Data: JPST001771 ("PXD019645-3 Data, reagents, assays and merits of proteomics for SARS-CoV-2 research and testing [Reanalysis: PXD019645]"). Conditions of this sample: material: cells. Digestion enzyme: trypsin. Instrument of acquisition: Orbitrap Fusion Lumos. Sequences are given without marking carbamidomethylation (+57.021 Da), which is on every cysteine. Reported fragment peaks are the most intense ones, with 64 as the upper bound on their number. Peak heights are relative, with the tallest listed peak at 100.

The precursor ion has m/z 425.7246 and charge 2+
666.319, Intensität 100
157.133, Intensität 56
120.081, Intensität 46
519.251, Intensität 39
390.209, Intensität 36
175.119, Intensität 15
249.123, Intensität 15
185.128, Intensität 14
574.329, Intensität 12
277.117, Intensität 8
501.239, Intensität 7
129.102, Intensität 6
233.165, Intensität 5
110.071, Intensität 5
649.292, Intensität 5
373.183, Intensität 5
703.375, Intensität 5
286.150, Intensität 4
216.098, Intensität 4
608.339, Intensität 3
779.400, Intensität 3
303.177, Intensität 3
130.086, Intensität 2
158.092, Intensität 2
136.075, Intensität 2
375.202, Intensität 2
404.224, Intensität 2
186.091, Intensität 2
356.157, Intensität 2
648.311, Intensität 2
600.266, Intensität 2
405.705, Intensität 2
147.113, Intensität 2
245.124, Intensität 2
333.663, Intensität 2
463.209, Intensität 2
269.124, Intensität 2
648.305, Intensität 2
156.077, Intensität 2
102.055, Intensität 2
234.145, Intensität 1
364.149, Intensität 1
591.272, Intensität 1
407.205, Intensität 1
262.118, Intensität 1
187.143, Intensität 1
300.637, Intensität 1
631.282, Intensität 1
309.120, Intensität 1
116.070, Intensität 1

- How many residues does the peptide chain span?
  It contains 7 residues.

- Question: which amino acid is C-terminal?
  R = arginine.

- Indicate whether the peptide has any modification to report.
  Modifications to report: none.

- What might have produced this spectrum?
  ALFESQR (prob. 99%)

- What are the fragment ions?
  immonium E (102.06); immonium F (120.08); a2 (157.13); y1-NH3 (158.09); y1 (175.12); b2 (185.13); int SQ (216.10); int FE-CO (249.12); int FE (277.12); y2-NH3 (286.15); y2 (303.18); y5 2+ (333.66); int FES (364.15); y3-NH3 (373.18); y3 (390.21); y4-H2O (501.24); y4 (519.25); y5-H2O (648.31); y5-NH3 (649.29); y5 (666.32); y6 (779.40)

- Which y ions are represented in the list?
  y1, y2, y3, y4, y5 and y6.

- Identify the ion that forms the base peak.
  The ion observed at m/z 666.319 is y5. It represents the last 5 residues (FESQR), charge 1+.